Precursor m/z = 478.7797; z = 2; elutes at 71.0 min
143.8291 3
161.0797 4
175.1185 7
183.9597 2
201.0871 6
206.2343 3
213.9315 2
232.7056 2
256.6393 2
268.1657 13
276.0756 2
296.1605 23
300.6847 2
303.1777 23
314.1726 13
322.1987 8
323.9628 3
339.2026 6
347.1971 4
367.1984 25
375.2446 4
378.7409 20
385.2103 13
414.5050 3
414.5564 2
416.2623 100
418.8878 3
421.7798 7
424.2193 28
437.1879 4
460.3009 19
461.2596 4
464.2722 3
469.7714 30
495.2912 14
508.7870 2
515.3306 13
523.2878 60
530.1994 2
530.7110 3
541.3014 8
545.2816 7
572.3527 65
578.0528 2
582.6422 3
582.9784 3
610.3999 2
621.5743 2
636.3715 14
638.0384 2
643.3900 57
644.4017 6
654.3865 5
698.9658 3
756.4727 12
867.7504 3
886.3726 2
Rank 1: EAIAGVLQR 99%
PTMs: none
Molecular formula: C41H73N13O13
Bond coverage: 7 of 8
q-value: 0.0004
Taxon: Homo sapiens
Neutral mass: 955.545 Da
Peak assignments:
175.1185  y1+
303.1777  y2+
416.2623  y3+
515.3306  y4+
572.3527  y5+
643.3900  y6+
322.1987  y6++
756.4727  y7+
378.7409  y7++
201.0871  b2+
314.1726  b3+
385.2103  b4+
541.3014  b6+
654.3865  b7+
296.1605  b3-H2O+
367.1984  b4-H2O+
424.2193  b5-H2O+
523.2878  b6-H2O+
636.3715  b7-H2O+
469.7714  prec-H2O++

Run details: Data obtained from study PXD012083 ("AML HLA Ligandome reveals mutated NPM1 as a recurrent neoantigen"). Species of origin: Homo sapiens. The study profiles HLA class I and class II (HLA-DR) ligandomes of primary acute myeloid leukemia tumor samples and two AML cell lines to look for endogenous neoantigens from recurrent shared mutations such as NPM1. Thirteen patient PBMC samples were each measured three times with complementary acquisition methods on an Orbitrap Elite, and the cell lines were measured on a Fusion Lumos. The sample: material: peripheral blood mononuclear cells; clinical group: acute myeloid leukemia; extract: HLA-bound peptides (immunoprecipitation). No protease digestion was performed before the peptides were measured. Fragmentation by CID.